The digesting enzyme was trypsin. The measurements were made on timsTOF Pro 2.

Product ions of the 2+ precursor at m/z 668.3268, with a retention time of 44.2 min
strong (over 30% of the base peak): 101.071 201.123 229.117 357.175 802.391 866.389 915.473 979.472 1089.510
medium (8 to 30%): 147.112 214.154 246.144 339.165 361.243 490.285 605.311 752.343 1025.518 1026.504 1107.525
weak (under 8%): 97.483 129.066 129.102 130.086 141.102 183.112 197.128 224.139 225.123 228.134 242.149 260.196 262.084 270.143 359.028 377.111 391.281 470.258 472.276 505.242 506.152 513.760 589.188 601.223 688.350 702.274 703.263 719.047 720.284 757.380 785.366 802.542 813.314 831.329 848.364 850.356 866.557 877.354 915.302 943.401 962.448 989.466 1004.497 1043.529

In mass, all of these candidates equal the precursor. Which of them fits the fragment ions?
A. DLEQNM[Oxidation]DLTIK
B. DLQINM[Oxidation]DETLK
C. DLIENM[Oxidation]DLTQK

Answer: B
Ion matches (b and y): 5 for A, 12 for B and 3 for C.

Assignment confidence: confident
Explained peaks: 201.12 a2, 866.39 y7, 979.47 y8, 101.07 Imm-Q, 802.39 y7-CH4SO, 357.18 b3, 915.47 y8-CH4SO, 229.12 b2, 1089.51 y9-H2O, 1107.53 y9, 605.31 y5, 752.34 y6, 147.11 y1, 361.24 y3, 490.29 y4, 339.17 b3-H2O, 214.15 internal LQ-CO, 242.15 internal LQ, 1043.53 y9-CH4SO, 129.10 y1-H2O, 688.35 y6-CH4SO, 260.20 y2, 130.09 y1-NH3, 228.13 internal IN, 472.28 y4-H2O, 377.11 internal NM[Oxidation]D, 262.08 internal NM[Oxidation], 962.45 y8-NH3, 506.15 internal NM[Oxidation]DE, 470.26 b4